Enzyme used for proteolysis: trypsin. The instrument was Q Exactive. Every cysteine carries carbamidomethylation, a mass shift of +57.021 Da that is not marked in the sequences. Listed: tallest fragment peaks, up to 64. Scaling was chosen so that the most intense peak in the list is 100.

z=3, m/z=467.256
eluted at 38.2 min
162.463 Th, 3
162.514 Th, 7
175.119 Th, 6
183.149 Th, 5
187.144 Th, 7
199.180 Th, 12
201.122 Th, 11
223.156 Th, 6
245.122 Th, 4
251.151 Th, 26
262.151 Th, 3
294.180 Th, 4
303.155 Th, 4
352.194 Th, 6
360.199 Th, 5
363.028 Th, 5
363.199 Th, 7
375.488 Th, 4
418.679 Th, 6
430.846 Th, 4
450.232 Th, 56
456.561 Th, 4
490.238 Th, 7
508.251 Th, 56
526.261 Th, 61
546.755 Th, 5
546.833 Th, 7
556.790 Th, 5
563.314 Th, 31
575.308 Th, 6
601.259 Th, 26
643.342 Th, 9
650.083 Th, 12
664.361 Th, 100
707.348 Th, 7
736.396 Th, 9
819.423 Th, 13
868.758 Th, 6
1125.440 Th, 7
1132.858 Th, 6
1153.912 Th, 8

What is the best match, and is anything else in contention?
HLTSSPITLSTSR
Estimated confidence: very high

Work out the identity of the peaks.
* 175.12 = y1
* 262.15 = y2
* 363.20 = y3
* 450.23 = y4
* 563.31 = y5
* 664.36 = y6
* 575.31 = y11^2+
* 251.15 = b2
* 352.19 = b3
* 526.26 = b5
* 736.40 = b7
* 245.12 = y2-NH3
* 508.25 = b5-H2O
* 303.16 = b6-H2O^2+
* 223.16 = a2
* 201.12 = LS internal